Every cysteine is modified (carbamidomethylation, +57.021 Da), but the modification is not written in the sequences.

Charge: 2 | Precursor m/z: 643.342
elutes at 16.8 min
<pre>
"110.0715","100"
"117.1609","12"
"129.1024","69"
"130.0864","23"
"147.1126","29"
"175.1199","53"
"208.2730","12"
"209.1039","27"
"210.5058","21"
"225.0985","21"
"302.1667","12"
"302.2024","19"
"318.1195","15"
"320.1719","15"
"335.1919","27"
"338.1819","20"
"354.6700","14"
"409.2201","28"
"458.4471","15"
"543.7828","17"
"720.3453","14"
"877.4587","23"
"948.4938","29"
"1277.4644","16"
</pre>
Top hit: LSHAISNLDSTK
Estimated probability: 0.90
Alternative assignments: n/a
Modified residues: none
Chemical formula: C54H92N16O20
Intensity explained: 65%
Backbone bonds with an ion: 4 of 11
Protein: NADP-dependent oxidoreductase domain-containing protein (PTTT1_LOCUS47047, A0A8J9X6H8)
Location: 189-200
Organism: Phaeodactylum tricornutum
Stretches of unproven order: L1-H3, I5-D9, S10-T11
Assigned peaks: 110.0715 = immonium H; 129.1024 = y1-H2O; 130.0864 = y1-NH3; 147.1126 = y1; 209.1039 = internal HA; 225.0985 = internal SH; 320.1719 = b3-H2O; 335.1919 = y3; 338.1819 = b3; 409.2201 = b4; 877.4587 = y8; 948.4938 = y9

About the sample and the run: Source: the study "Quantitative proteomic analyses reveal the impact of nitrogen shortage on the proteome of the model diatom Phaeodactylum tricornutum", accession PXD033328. The sample was taken from Phaeodactylum tricornutum. Recorded for this sample: strain: Pt1 CCMP2561; material: cells; time: 7 days. Proteolysis: trypsin. Run on Q Exactive HF, fragmented with HCD.